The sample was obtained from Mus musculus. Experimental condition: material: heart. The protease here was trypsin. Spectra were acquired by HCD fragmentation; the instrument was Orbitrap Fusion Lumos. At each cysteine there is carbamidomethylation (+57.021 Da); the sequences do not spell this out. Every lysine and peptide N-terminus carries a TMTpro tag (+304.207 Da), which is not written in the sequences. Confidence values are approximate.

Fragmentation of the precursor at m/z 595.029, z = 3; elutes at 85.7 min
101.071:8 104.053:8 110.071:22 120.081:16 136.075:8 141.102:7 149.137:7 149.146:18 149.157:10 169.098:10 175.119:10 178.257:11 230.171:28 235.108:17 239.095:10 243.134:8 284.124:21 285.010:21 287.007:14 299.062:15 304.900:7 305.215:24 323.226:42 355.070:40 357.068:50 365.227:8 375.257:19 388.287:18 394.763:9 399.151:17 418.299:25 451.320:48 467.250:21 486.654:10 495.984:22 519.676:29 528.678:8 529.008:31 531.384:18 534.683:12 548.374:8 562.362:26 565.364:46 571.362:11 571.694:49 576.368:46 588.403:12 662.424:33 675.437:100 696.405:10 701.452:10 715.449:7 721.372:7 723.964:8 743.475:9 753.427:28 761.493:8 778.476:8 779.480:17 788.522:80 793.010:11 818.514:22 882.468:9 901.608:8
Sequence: ISAVLLEGMNK 99%
Modifications: only the fixed ones | Chemical formula: C67[13C]14H141N15[15N]4O22S | Monoisotopic mass: 1782.0570 Da | Backbone bonds with an ion: 9 of 10 | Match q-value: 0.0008 | Species: Mus musculus | Order taken from the database: S2-A3
Labelled peaks: [(451.320, "y1"), (565.364, "y2"), (696.405, "y3"), (753.427, "y4"), (882.468, "y5"), (418.299, "b1"), (576.368, "b3"), (675.437, "b4"), (788.522, "b5"), (901.608, "b6"), (548.374, "a3"), (104.053, "imm. M"), (305.215, "whole tag")]